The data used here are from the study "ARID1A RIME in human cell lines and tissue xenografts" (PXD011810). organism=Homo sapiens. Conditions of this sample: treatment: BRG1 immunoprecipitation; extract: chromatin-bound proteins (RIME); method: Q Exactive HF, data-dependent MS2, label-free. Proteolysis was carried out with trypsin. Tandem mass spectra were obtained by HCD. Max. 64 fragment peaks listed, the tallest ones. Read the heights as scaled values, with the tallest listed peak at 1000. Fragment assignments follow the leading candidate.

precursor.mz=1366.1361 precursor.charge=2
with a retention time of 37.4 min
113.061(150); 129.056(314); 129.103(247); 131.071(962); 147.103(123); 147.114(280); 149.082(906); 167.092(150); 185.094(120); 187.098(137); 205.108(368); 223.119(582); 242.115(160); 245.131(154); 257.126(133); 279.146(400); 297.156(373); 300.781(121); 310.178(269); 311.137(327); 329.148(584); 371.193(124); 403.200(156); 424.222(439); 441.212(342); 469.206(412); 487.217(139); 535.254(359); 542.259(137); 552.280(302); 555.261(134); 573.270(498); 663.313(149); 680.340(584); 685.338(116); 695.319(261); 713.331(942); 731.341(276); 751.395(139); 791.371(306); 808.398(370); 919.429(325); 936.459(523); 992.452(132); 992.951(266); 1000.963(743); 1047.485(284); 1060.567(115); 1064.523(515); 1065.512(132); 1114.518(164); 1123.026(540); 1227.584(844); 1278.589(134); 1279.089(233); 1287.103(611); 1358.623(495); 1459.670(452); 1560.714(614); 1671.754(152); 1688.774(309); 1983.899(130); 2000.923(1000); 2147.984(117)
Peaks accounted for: 2000.92 [y16], 713.33 [b8-H2O], 1227.58 [y9], 1000.96 [y16++], 1560.71 [y12], 1287.10 [y22++], 329.15 [int PSGS], 680.34 [y5], 1123.03 [y18++], 936.46 [y7], 1064.52 [y8], 573.27 [int PSGSPF], 1358.62 [y10], 1459.67 [y11], 424.22 [y3], 469.21 [b6-H2O], 808.40 [y6], 535.25 [y4-NH3], 441.21 [int PSQQ], 919.43 [y7-NH3], 1688.77 [y13], 791.37 [y6-NH3], 552.28 [y4], 1047.49 [y8-NH3], 147.11 [y1], 731.34 [b8], 310.18 [y2], 992.95 [y16-NH3++ M+1], 129.10 [y1-H2O], 1279.09 [y22-NH3++ M+1], 1114.52 [y18-NH3++], 242.12 [int PSG], 245.13 [int PF], 1671.75 [y13-NH3], 663.31 [y5-NH3], 487.22 [b6], 542.26 [int PSQQT], 1278.59 [y22-NH3++], 257.13 [int QQ], 992.45 [y16-NH3++], 1983.90 [y16-NH3], 185.09 [int PS], 2147.98 [y17], 685.34 [int PFPSQQ]
Rank 1: GTPSGSPFPSQQTTMYQQQQQNYK
Match confidence: 99%
Formula: C117H175N33O41S
Theoretical neutral mass: 2730.2344 Da
Explained intensity: 73%
Backbone bonds with an ion: 17 of 23
From protein: AT-rich interactive domain-containing protein 1A (ARID1A, O14497)
Location: 1347-1370
Species: Homo sapiens
Measured neutral mass: 2730.258 Da
Cleavage: one end was not made by the enzyme
Order not fixed by the main ion series: G1-T2, P3-S6, P9-Q11